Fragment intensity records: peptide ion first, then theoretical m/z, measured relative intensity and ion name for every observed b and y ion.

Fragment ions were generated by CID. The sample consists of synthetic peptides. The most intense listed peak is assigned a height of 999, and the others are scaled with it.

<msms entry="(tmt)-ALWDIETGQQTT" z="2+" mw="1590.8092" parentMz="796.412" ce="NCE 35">
<masses>301.207 349.172 414.291 477.230 534.252 600.371 635.299 715.398 764.342 828.482 877.426 957.524 992.453 1058.572 1115.593 1178.532 1243.652 1291.616 1371.711</masses>
<heights>24 119 71 48 95 166 571 166 404 523 48 999 95 285 119 24 357 24 143</heights>
<ann>"b(1)" "y(3)" "b(2)" "y(4)" "y(5)" "b(3)" "y(6)" "b(4)" "y(7)" "b(5)" "y(8)" "b(6)" "y(9)" "b(7)" "b(8)" "y(10)" "b(9)" "y(11)" "b(10)"</ann>
</msms>

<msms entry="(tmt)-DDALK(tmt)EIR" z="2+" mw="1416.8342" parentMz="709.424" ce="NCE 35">
<masses>288.203 345.197 387.755 417.246 444.297 460.224 479.816 501.305 531.261 537.329 565.827 622.369 644.345 774.503 887.588 958.625 1001.603 1073.652 1130.646 1243.730</masses>
<heights>519 160 40 30 20 599 829 20 70 999 70 190 70 40 40 250 40 40 260 110</heights>
<ann>"y(2)" "b(1)" "y(4)^2" "y(3)" "y(5)^2" "b(2)" "y(6)^2" "b(5)^2" "b(3)" "y(7)^2" "b(6)^2" "b(7)^2" "b(4)" "y(4)" "y(5)" "y(6)" "b(5)" "y(7)" "b(6)" "b(7)"</ann>
</msms>

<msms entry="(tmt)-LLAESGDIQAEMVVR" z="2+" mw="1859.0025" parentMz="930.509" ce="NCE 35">
<masses>343.254 373.256 416.721 456.338 473.263 504.296 527.375 530.776 602.803 633.339 656.418 667.324 702.843 704.376 743.450 759.385 800.472 832.435 915.498 945.519 1028.583 1060.546 1117.567 1156.641 1204.599 1227.678 1333.642 1356.721 1404.679 1487.761 1517.763 1586.830 1685.898</masses>
<heights>410 20 20 440 60 240 320 30 20 60 480 20 40 130 200 40 100 160 819 999 240 110 280 200 629 110 310 210 460 70 500 70 120</heights>
<ann>"b(1)" "y(3)" "y(7)^2" "b(2)" "y(8)^2" "y(4)" "b(3)" "y(9)^2" "y(11)^2" "y(5)" "b(4)" "y(12)^2" "y(13)^2" "y(6)" "b(5)" "y(14)^2" "b(6)" "y(7)" "b(7)" "y(8)" "b(8)" "y(9)" "y(10)" "b(9)" "y(11)" "b(10)" "y(12)" "b(11)" "y(13)" "b(12)" "y(14)" "b(13)" "b(14)"</ann>
</msms>

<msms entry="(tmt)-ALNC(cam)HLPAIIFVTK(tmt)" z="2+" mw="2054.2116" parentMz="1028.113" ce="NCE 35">
<masses>301.207 376.276 414.291 477.323 528.334 553.803 576.392 610.345 666.887 688.365 723.460 740.421 789.955 825.424 836.544 878.013 938.508 949.628 1035.561 1106.598 1117.718 1219.682 1230.802 1332.766 1367.861 1479.834 1527.892 1578.903 1641.935 1679.950 1755.019</masses>
<heights>20 160 40 140 80 20 90 50 40 90 180 30 20 450 140 60 719 150 10 70 999 100 160 80 80 50 60 90 40 30 20</heights>
<ann>"b(1)" "y(1)" "b(2)" "y(2)" "b(3)" "b(8)^2" "y(3)" "b(9)^2" "b(10)^2" "b(4)" "y(4)" "b(11)^2" "b(12)^2" "b(5)" "y(5)" "y(13)^2" "b(6)" "y(6)" "b(7)" "b(8)" "y(8)" "b(9)" "y(9)" "b(10)" "y(10)" "b(11)" "y(11)" "b(12)" "y(12)" "b(13)" "y(13)"</ann>
</msms>

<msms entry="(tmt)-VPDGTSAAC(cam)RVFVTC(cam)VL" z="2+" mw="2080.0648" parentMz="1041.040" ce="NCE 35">
<masses>329.239 391.201 492.249 497.281 541.318 598.340 622.816 648.334 672.351 699.387 738.385 742.373 745.885 770.884 786.419 795.419 828.398 837.454 845.943 857.457 876.924 925.958 928.494 975.492 993.555 1153.586 1224.623 1244.625 1295.660 1343.694 1382.692 1483.740 1490.762 1540.761 1589.831 1655.788 1690.878 1752.841 1850.909</masses>
<heights>230 10 20 20 470 20 40 10 40 30 30 10 50 30 30 130 20 70 50 70 90 240 70 400 70 40 80 20 40 20 60 20 50 869 60 30 30 999 10</heights>
<ann>"b(1)" "y(3)" "y(4)" "y(8)^2" "b(3)" "b(4)" "b(10)^2" "y(11)^2" "b(11)^2" "b(5)" "y(6)" "y(13)^2" "b(12)^2" "y(14)^2" "b(6)" "b(13)^2" "y(15)^2" "y(7)" "b(14)^2" "b(7)" "y(16)^2" "b(15)^2" "b(8)" "b(16)^2" "y(8)" "y(9)" "y(10)" "b(10)" "y(11)" "b(11)" "y(12)" "y(13)" "b(12)" "y(14)" "b(13)" "y(15)" "b(14)" "y(16)" "b(15)"</ann>
</msms>

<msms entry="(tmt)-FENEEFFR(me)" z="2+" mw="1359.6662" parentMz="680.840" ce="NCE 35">
<masses>306.661 336.203 377.239 483.271 506.281 612.314 620.324 741.357 749.367 855.400 878.409 984.442 1025.478 1172.546</masses>
<heights>30 40 260 609 420 380 160 80 500 390 999 310 699 509</heights>
<ann>"y(4)^2" "y(2)" "b(1)" "y(3)" "b(2)" "y(4)" "b(3)" "y(5)" "b(4)" "y(6)" "b(5)" "y(7)" "b(6)" "b(7)"</ann>
</msms>

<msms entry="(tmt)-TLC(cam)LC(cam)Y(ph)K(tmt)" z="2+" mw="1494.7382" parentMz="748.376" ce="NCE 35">
<masses>331.218 376.276 444.302 526.729 583.271 604.333 619.305 717.417 779.336 877.447 892.420 1052.451 1120.477 1165.535</masses>
<heights>589 330 889 80 70 899 380 939 490 330 999 659 260 799</heights>
<ann>"b(1)" "y(1)" "b(2)" "y(5)^2" "y(6)^2" "b(3)" "y(2)" "b(4)" "y(3)" "b(5)" "y(4)" "y(5)" "b(6)" "y(6)"</ann>
</msms>

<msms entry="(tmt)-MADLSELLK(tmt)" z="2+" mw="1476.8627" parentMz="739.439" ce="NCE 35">
<masses>361.211 376.276 432.248 489.360 547.275 602.444 660.359 731.486 747.391 818.518 876.433 931.603 989.518 1046.630 1102.602 1117.667</masses>
<heights>150 280 110 190 999 260 210 80 70 240 240 729 240 140 190 190</heights>
<ann>"b(1)" "y(1)" "b(2)" "y(2)" "b(3)" "y(3)" "b(4)" "y(4)" "b(5)" "y(5)" "b(6)" "y(6)" "b(7)" "y(7)" "b(8)" "y(8)"</ann>
</msms>

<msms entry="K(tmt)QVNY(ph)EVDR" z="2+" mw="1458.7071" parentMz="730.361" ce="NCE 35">
<masses>290.146 389.214 471.736 486.324 487.703 518.257 536.257 585.392 643.305 699.435 761.287 875.329 942.465 974.398 1071.507 1102.456 1170.576 1285.603</masses>
<heights>80 170 70 350 130 70 50 240 50 310 90 170 100 390 290 10 200 999</heights>
<ann>"y(2)" "y(3)" "b(5)^2" "b(2)" "y(7)^2" "y(4)" "b(6)^2" "b(3)" "b(8)^2" "b(4)" "y(5)" "y(6)" "b(5)" "y(7)" "b(6)" "y(8)" "b(7)" "b(8)"</ann>
</msms>

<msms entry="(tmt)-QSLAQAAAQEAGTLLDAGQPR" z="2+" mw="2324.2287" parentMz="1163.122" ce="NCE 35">
<masses>358.229 400.230 445.261 457.252 528.289 558.345 629.382 643.316 756.400 757.441 784.905 828.478 869.484 899.515 970.532 1027.553 1098.610 1227.653 1298.690 1355.691 1426.729 1456.759 1497.766 1568.803 1569.843 1682.927 1696.861 1767.898 1797.954 1868.992 1880.982 1926.013 1968.015</masses>
<heights>80 10 170 50 999 260 300 130 170 619 30 519 130 519 440 350 769 599 240 270 450 90 460 360 300 90 140 200 440 40 50 20 110</heights>
<ann>"b(1)" "y(3)" "b(2)" "y(4)" "y(5)" "b(3)" "b(4)" "y(6)" "y(7)" "b(5)" "y(16)^2" "b(6)" "y(8)" "b(7)" "y(9)" "y(10)" "b(9)" "b(10)" "b(11)" "y(13)" "y(14)" "b(13)" "y(15)" "y(16)" "b(14)" "b(15)" "y(17)" "y(18)" "b(16)" "b(17)" "y(19)" "b(18)" "y(20)"</ann>
</msms>

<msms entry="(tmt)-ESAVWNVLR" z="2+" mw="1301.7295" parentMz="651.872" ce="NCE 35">
<masses>288.203 359.213 387.271 446.245 472.769 501.314 517.282 616.350 687.394 786.462 802.430 857.499 916.473 944.531 1015.541 1128.625</masses>
<heights>40 410 70 210 20 110 460 999 310 260 390 240 689 959 709 609</heights>
<ann>"y(2)" "b(1)" "y(3)" "b(2)" "y(8)^2" "y(4)" "b(3)" "b(4)" "y(5)" "y(6)" "b(5)" "y(7)" "b(6)" "y(8)" "b(7)" "b(8)"</ann>
</msms>

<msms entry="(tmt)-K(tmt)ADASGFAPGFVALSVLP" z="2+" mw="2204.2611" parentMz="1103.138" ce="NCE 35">
<masses>658.465 754.419 773.492 803.953 839.472 844.529 896.014 931.561 939.530 989.064 1045.606 1070.625 1206.688 1606.899</masses>
<heights>10 30 100 80 140 10 240 30 160 270 999 30 90 10</heights>
<ann>"b(2)" "b(11)^2" "b(3)" "b(12)^2" "b(13)^2" "b(4)" "b(14)^2" "b(5)" "b(15)^2" "b(16)^2" "b(17)^2" "y(11)" "b(8)" "b(12)"</ann>
</msms>